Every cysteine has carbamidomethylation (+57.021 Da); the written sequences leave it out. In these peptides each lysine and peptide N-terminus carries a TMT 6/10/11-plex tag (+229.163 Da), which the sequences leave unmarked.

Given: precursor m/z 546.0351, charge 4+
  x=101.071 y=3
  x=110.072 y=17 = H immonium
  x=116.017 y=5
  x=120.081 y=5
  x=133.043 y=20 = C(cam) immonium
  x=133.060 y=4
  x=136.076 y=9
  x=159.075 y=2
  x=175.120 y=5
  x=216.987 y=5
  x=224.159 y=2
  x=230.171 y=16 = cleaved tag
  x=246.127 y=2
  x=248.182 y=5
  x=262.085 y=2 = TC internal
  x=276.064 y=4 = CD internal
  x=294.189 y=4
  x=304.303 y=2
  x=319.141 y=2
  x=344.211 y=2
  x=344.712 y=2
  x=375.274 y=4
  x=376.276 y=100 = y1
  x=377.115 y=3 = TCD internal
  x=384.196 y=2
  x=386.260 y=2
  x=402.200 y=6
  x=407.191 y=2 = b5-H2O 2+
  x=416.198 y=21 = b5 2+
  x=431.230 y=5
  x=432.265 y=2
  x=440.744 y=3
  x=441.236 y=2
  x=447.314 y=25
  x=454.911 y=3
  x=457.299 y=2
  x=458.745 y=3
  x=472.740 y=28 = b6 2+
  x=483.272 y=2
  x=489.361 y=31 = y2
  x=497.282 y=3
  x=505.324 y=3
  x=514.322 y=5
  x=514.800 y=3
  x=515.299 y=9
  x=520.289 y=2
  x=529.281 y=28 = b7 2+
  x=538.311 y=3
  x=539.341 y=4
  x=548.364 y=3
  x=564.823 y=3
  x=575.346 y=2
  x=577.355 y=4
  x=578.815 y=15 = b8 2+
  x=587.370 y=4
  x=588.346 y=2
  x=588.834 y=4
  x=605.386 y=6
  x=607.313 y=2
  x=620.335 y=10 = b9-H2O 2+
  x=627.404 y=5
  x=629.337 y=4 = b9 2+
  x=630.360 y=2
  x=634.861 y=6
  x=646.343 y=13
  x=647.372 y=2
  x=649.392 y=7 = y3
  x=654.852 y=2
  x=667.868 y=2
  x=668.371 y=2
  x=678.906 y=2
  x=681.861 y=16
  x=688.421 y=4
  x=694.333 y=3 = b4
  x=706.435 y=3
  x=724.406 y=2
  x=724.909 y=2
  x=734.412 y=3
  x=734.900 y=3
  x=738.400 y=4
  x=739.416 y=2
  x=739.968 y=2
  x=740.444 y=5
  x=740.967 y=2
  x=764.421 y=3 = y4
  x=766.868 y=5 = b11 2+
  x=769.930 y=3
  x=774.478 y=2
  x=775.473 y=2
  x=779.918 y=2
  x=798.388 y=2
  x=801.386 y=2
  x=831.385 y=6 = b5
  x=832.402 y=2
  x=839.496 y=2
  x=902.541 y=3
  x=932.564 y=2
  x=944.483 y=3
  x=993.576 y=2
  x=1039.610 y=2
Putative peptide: M(ox)TESHLLVTCDCLK, firm
Molecular formula: C86[13C]8H159N21[15N]2O29S3
Calculated monoisotopic mass: 2180.1045 Da
Mass error: +3.1 ppm
Intensity explained: 52%
Cleavages seen: 10 of 13
Species: Rattus norvegicus

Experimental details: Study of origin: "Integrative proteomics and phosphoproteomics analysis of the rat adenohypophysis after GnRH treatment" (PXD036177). The sample was obtained from Rattus norvegicus. Recorded for this sample: material: adenohypophysis; multiplexed conditions: negative control and GnRH (gonadorelin) treated. Digestion of the proteins employed trypsin. Measured on Q Exactive HF (HCD).